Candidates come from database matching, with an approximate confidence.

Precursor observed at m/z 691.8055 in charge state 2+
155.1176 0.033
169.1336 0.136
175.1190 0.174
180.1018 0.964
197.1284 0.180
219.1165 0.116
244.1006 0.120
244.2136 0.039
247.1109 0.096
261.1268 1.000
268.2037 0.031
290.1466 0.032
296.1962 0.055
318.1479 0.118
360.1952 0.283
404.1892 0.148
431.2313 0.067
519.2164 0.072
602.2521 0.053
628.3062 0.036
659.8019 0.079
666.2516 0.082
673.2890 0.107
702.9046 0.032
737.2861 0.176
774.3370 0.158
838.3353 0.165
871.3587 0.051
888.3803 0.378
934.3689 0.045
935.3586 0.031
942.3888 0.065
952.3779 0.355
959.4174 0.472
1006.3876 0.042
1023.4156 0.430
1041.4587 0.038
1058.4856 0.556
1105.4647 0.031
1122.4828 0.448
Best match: IM(+15.99)VANTAM(+15.99)DNDR (very strong, 99%)
PTMs: oxidation on M2 and oxidation on M8
Monoisotopic mass: 1381.5966 Da
Error: -0.1 ppm
Intensity explained: 80%
Backbone bonds with an ion: 10 of 11
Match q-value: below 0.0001
Protein's organism: Entamoeba histolytica
Order taken from the database: I1-M2
Labelled peaks:
- 175.1190: y1
- 290.1466: y2
- 404.1892: y3
- 519.2164: y4
- 666.2516: y5
- 737.2861: y6
- 838.3353: y7
- 952.3779: y8
- 1023.4156: y9
- 1122.4828: y10
- 261.1268: b2
- 360.1952: b3
- 431.2313: b4
- 602.2521: y5-CH4SO
- 673.2890: y6-CH4SO
- 774.3370: y7-CH4SO
- 888.3803: y8-CH4SO
- 934.3689: y8-H2O
- 935.3586: y8-NH3
- 959.4174: y9-CH4SO
- 1006.3876: y9-NH3
- 1058.4856: y10-CH4SO
- 1105.4647: y10-NH3
- 197.1284: b2-CH4SO
- 296.1962: b3-CH4SO
- 628.3062: b6-H2O
- 659.8019: precursor-CH4SO++
- 219.1165: int(M(+15.99)V-CO)
- 247.1109: int(M(+15.99)V)
- 318.1479: int(M(+15.99)VA)

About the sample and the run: Sample origin: Entamoeba histolytica HM-1:IMSS. Conditions of this sample: strain: HM-1:IMSS; material: trophozoites; genotype: HA-EhRacM overexpression; treatment: DSP crosslinking; medium: BIS medium; extract: anti-HA co-immunoprecipitation eluate. Digest: trypsin. Measured on Orbitrap Fusion Lumos.